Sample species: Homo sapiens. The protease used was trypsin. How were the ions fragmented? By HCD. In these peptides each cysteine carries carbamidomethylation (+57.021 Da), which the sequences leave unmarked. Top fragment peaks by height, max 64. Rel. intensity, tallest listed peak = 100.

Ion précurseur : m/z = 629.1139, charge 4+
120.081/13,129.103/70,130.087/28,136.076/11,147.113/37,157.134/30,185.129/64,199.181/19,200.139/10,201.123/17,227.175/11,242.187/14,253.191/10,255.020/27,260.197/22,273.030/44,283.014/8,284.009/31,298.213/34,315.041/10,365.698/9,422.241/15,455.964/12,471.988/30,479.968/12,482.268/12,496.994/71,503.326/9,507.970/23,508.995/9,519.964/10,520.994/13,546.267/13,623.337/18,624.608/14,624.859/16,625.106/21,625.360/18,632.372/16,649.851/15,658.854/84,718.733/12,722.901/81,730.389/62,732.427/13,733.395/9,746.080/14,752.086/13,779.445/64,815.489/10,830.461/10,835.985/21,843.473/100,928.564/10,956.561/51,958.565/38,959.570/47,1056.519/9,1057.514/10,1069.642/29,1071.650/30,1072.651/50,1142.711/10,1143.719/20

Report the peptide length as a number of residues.
Number of residues: 22.

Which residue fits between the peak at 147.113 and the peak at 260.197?
gap=113.084; residue=leucine or isoleucine (L/I); residue mass=113.084

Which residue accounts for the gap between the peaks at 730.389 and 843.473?
Measured gap 113.084 versus residue mass 113.084: a match to leucine or isoleucine (L/I).

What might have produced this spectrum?
PRYELALILKAMQRPETAATLK (confident, 99%)

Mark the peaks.
b7 (843.473), y12 2+ (658.854), y13 2+ (722.901), y1-H2O (129.103), y14 2+ (779.445), internal LA (185.129), b6 (730.389), b8 (956.561), y1 (147.113), internal LAL (298.213), internal LA-CO (157.134), b9 (1069.642), y1-NH3 (130.087), y2 (260.197), p-NH3 4+ 13C (625.106), y15 2+ (835.985), internal LI-CO (199.181), y11 2+ (623.337), p-NH3 4+ 13C2 (625.360), p-NH3 4+ (624.859), b7 2+ (422.241), y12-H2O 2+ (649.851), y2-H2O (242.187), p-H2O 4+ (624.608), b4 (546.267), b20 3+ (752.086), y13 3+ (482.268), internal LI (227.175), imm(Y) (136.076), y8 (830.461), internal KA (200.139), y14 3+ (519.964), a8 (928.564), b6 2+ (365.698), y5 (503.326)

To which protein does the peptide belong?
Small ribosomal subunit protein bS6m (MRPS6, P82932), residues 2 to 23.